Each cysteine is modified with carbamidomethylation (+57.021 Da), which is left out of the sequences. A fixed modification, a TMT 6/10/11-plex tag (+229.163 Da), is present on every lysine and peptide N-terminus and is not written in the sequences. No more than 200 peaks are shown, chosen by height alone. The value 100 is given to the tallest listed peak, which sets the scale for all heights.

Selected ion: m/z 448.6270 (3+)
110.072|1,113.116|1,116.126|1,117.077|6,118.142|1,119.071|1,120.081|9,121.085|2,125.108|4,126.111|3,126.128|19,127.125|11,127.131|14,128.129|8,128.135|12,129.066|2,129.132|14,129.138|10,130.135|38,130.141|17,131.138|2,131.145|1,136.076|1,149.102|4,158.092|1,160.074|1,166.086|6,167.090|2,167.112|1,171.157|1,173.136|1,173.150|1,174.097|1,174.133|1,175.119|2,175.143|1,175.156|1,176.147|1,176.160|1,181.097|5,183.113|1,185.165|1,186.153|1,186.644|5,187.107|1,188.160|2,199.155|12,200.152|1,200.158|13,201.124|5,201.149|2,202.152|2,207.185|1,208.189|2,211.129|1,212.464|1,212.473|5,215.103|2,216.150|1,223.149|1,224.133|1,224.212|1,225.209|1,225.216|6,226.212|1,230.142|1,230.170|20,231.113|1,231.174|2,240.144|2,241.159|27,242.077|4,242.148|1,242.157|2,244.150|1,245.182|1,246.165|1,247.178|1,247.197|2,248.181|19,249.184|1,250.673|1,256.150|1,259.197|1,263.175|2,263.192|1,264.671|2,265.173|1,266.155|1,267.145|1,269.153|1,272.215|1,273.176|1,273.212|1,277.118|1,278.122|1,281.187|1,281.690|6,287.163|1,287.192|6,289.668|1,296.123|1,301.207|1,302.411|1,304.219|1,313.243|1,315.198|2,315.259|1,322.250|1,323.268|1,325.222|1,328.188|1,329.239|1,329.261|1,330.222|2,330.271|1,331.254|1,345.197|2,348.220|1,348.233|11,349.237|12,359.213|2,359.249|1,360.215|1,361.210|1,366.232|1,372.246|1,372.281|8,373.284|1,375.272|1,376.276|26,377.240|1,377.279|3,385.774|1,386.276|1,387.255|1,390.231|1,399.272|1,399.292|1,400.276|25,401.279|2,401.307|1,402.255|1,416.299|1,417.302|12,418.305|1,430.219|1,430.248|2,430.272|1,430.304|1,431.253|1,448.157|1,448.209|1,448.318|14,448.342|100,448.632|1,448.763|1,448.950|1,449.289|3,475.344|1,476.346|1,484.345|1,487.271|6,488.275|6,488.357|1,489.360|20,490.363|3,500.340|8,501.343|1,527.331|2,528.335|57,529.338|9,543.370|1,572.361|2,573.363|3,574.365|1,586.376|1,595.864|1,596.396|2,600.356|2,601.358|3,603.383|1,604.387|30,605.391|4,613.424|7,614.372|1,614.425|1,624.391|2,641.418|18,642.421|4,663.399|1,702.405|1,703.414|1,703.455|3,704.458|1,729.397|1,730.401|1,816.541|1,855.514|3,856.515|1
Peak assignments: y1 +K (376.28), y2 +L (489.36), y2²⁺ (245.18), y3 +D (604.39), y4 +V (703.46), y5 +L (816.54), b1 +G (287.19), b2 +I (400.28), b3 +Q (528.34), b4 +L (641.42), b6 +VD (855.51), y1-NH3 (359.25), y3-H2O (586.38), b4-NH3 (624.39), a1 (259.20), a2 (372.28), a3 (500.34), a4 (613.42), internal-VD-CO (187.11), internal-VD (215.10), internal-IQ (242.15), internal-LVD (328.19), tag ion (230.17), tag reporter (126.13), tag reporter (127.13), tag reporter (127.13), tag reporter (128.13), tag reporter (128.14), tag reporter (129.13), tag reporter (129.14), tag reporter (130.14), tag reporter (130.14), tag reporter (131.14), tag reporter (131.15), tag ion M+1 (231.17), a2 M+1 (373.28), y1 M+1 (377.28), b2 M+1 (401.28), y2 M+1 (490.36), a3 M+1 (501.34), b3 M+1 (529.34), y3 M+1 (605.39), a4 M+1 (614.43), b4 M+1 (642.42), y4 M+1 (704.46), b6 M+1 (856.52)
Sequences that fit:
1. GIQLVDLK | 99%
Calculated monoisotopic mass: 1342.8590 Da
Precursor mass error: +0.1 ppm
Backbone bonds with an ion: 7 of 7
Neutral mass: 1342.859 Da
Order taken from the database: none

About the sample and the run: The sample is from Synechococcus elongatus PCC 7942 = FACHB-805. Recorded for this sample: strain: PCC 7942; method: TMT labelling, nanoLC-MS/MS Q Exactive HF-X, HCD DDA; mixed conditions: uninduced, 2 h induced, 4 h induced degron system (3 replicates each). Digestion enzyme: trypsin.